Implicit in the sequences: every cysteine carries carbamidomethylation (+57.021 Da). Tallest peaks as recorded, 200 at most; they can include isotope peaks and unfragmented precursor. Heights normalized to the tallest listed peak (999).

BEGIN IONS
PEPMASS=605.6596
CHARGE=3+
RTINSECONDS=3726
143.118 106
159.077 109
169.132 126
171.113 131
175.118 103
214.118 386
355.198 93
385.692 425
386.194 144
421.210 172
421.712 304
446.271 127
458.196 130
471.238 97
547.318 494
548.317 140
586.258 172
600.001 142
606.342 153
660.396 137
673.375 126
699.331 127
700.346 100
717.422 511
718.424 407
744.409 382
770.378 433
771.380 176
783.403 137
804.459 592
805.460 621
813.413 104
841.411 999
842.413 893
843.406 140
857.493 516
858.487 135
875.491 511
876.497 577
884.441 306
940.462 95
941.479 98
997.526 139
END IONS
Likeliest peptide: DRADQLAAVASGLTSLAR
Match probability: 99%
Next best: n/a
Modified residues: none
Calculated mass: 1813.9646 Da
Share of listed intensity explained: 59%
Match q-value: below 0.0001
Taxon: Amycolatopsis mediterranei
Neutral mass: 1813.957 Da
Order not fixed by the main ion series: D1-D4, L6-A7, S15-A17
Marked peaks: 143.118 int(AV-28); 159.077 int(AS); 171.113 int(AV); 175.118 y1; 385.692 b7^2; 386.194 b7^2 M+1; 421.210 b8^2; 446.271 y4; 458.196 b4; 547.318 y5; 548.317 y5 M+1; 586.258 b5; 660.396 y6; 717.422 y7; 718.424 y7 M+1; 770.378 b7; 771.380 b7 M+1; 804.459 y8; 813.413 a8; 841.411 b8; 842.413 b8 M+1; 875.491 y9

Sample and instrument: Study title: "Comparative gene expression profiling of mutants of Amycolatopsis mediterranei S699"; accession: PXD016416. Taxonomy: Amycolatopsis mediterranei S699. Cells lysed in SDS/DTT buffer with heat-freeze cycles and bead beating, acetone/TCA precipitation, trypsin digestion (in-solution or in-gel), nanoLC C18 reversed-phase with data-dependent MS/MS on an Orbitrap. The proteins were cleaved with trypsin. The mass spectrometer used for acquisition was Q Exactive.